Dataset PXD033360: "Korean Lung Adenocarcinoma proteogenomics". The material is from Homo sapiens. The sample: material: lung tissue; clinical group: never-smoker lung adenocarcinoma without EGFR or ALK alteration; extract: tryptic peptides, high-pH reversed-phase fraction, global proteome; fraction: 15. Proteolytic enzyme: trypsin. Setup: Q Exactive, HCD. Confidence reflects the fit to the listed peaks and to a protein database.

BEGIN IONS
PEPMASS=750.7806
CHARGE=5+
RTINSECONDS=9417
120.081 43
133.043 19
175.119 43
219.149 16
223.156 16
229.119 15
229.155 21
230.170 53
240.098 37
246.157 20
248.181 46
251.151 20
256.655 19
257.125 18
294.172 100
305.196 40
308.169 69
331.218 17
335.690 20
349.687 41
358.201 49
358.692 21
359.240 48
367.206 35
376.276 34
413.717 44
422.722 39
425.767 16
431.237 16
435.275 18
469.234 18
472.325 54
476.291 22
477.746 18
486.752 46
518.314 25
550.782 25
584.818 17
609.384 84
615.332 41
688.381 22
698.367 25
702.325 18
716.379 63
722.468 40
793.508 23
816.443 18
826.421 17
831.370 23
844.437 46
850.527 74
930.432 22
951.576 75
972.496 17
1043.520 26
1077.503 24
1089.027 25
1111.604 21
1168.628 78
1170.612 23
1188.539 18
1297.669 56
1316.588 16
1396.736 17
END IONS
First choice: (tmt)-TSM(ox)GGTQQQFVEGVRMEEIVEGC(cam)TGALHILAR
Confidence: 0.85
Other contenders: (tmt)-TSMGGTQQQFVEGVRM(ox)EEIVEGC(cam)TGALHILAR (0.15)
Mods: a TMT 6/10/11-plex tag on the N-terminus, oxidation on M3 and carbamidomethylation on C23; Theoretical neutral mass: 3748.8538 Da; Precursor error: +3.4 ppm; Cleavages seen: 15 of 31; Organism: Homo sapiens; Precursor neutral mass: 3748.867 Da
Fragment assignments, taking the likeliest candidate: {"Imm-F": 120.081, "Imm-C(cam)": 133.043, "y(1)": 175.119, "tag ion": 230.170, "y(2)": 246.157, "y(5)^2": 305.196, "b(1)": 331.218, "y(3)": 359.240, "y(8)^2": 425.767, "int ALHI": 435.275, "y(4)": 472.325, "y(9)^2": 476.291, "y(11)^2": 584.818, "y(5)": 609.384, "b(5)-64": 615.332, "b(6)-64": 716.379, "y(6)": 722.468, "y(7)": 793.508, "b(7)-64": 844.437, "y(8)": 850.527, "y(9)": 951.576, "b(8)-64": 972.496, "y(28)^3": 1043.520, "y(10)": 1111.604, "y(11)": 1168.628, "y(12)": 1297.669, "y(13)": 1396.736}